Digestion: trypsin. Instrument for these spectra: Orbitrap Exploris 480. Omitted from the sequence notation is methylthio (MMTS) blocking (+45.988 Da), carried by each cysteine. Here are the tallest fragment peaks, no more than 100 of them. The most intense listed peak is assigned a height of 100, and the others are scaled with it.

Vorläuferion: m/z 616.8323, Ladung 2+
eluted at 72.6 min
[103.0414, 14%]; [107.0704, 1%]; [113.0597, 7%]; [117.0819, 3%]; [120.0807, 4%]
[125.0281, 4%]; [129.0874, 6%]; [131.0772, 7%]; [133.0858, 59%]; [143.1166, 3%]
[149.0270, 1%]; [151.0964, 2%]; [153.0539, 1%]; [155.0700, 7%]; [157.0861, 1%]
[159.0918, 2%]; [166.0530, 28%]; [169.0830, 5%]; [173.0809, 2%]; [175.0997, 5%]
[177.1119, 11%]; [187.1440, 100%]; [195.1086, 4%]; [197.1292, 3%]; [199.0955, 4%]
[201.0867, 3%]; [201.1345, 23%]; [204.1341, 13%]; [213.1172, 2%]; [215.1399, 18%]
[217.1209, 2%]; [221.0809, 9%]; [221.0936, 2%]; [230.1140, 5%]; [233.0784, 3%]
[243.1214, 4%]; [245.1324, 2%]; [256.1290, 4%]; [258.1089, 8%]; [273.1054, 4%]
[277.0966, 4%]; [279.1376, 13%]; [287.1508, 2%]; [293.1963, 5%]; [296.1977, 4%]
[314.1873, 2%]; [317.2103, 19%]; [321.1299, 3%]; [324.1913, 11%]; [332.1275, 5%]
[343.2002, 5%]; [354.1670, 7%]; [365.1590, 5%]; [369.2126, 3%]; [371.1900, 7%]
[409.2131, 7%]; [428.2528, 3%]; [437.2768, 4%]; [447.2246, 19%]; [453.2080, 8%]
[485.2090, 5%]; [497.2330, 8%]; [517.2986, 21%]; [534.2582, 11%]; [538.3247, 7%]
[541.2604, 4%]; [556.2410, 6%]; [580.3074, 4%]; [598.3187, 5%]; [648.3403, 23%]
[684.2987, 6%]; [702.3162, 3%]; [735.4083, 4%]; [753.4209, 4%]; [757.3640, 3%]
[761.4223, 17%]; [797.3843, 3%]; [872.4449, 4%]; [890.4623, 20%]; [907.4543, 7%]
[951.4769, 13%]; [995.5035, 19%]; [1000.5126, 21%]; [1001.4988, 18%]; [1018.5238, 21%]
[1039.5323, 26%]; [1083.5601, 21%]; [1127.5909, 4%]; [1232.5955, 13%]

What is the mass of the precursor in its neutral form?
The neutral mass is 1231.650 Da, from (m/z − 1.00728) × 2.

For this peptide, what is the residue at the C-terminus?
Lysine (K).

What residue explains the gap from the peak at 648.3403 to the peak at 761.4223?
The gap amounts to 113.0820; the matching residue is leucine or isoleucine (L/I) at residue mass 113.0841.

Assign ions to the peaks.
204.13,y2 +GK
517.30,y5 +AEL
648.34,y6 +M
761.42,y7 +L
890.46,y8 +E
1018.52,y9 +Q
215.14,b2 +TI
343.20,b3 +Q
428.25,y4-H2O
1000.51,y9-H2O
1001.50,y9-NH3
197.13,b2-H2O
187.14,a2
332.13,MAE internal
371.19,IQE internal

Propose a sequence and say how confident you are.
{"TIQELMAELGK": "confident, 99%"}

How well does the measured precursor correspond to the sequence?
The expected m/z is 616.8314, making the error +1.5 ppm.